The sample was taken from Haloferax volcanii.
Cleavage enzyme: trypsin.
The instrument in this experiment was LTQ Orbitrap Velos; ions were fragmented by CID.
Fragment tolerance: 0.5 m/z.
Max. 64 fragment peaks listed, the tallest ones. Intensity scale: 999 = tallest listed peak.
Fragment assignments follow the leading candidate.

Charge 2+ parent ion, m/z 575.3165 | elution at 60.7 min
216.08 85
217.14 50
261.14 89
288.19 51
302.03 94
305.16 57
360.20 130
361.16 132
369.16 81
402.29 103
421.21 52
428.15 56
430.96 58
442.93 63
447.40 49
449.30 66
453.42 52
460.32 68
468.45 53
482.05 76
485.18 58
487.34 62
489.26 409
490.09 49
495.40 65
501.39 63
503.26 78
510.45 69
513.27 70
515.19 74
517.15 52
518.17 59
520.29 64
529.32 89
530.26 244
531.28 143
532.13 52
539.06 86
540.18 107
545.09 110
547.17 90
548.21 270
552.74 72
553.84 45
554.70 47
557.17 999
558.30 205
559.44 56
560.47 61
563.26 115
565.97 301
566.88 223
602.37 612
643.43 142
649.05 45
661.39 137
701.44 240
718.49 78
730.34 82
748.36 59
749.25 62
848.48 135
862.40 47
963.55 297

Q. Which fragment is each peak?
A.
  288.19 y(2)
  302.03 b(3) or y(5)^2+
  402.29 y(3)
  421.21 a(4)
  449.30 b(4)
  489.26 y(4)
  490.09 y(4) iso1
  520.29 a(5)
  530.26 b(5)-18
  548.21 b(5)
  565.97 p-18^2+
  602.37 y(5)
  643.43 b(6)-18
  661.39 b(6)
  701.44 y(6)
  730.34 b(7)-18
  748.36 b(7)
  848.48 y(7)
  862.40 b(8)
  963.55 y(8)

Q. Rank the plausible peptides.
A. SVDFVLSNLR 99%

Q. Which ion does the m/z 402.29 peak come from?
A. The annotation at m/z 402.29 is y(3), which stands for the last 3 residues (NLR), charge 1+.

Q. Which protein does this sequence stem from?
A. DUF7847 domain-containing protein (G3A49_01505, A0A6C0UQN1), residues 171 to 180; it is shared, with other genes numbering 2.

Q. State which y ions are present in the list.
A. y2, y3, y4, y5, y6, y7 and y8.

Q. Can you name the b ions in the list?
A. b4, b5, b6, b7 and b8.